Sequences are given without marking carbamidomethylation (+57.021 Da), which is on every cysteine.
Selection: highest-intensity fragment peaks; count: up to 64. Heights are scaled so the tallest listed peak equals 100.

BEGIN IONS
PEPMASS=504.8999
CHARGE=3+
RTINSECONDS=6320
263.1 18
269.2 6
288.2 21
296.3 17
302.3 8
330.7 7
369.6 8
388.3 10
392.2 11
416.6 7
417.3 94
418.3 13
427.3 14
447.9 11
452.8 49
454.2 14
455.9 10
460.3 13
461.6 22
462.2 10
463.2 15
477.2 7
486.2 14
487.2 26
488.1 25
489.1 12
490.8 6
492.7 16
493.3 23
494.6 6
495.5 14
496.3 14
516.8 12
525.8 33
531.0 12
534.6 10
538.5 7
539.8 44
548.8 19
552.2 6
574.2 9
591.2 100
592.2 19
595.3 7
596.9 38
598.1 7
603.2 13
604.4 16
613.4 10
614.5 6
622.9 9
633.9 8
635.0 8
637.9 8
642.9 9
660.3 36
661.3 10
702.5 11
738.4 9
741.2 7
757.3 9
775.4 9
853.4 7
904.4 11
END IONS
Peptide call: NNYAQFDGWELR
Confidence: 0.99
Modifications: none
Formula: C68H93N19O21
Bonds covered: 9 of 11
Fragment annotation: 288.2 [y2] | 302.3 [y4 2+] | 330.7 [y5 2+] | 369.6 [b6 2+] | 388.3 [y6 2+] | 392.2 [b3] | 417.3 [y3] | 418.3 [y3 isotope] | 427.3 [b7 2+] | 452.8 [y7-H2O 2+] | 455.9 [b8 2+] | 461.6 [y7 2+] | 463.2 [b4] | 525.8 [y8 2+] | 539.8 [b9-H2O 2+] | 548.8 [b9 2+] | 591.2 [b5] | 592.2 [b5 isotope] | 603.2 [y4] | 604.4 [b10-H2O 2+] | 613.4 [b10 2+] | 633.9 [y10-H2O 2+] | 642.9 [y10 2+] | 660.3 [y5] | 661.3 [y5 isotope] | 738.4 [b6] | 775.4 [y6] | 853.4 [b7]

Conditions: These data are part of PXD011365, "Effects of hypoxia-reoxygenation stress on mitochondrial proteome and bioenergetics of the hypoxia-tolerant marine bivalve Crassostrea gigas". The analysed material came from Magallana gigas. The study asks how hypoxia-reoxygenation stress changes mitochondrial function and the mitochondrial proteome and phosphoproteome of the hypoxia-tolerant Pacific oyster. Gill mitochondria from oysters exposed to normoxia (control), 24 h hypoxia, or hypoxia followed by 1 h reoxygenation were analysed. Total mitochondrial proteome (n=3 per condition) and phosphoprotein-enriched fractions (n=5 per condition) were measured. Sample details: material: gill mitochondria; extract: phosphoprotein-enriched mitochondrial proteins. The proteins underwent trypsin digestion. Fragmentation used: CID. Low-resolution MS/MS; allow 0.5 m/z on fragment masses.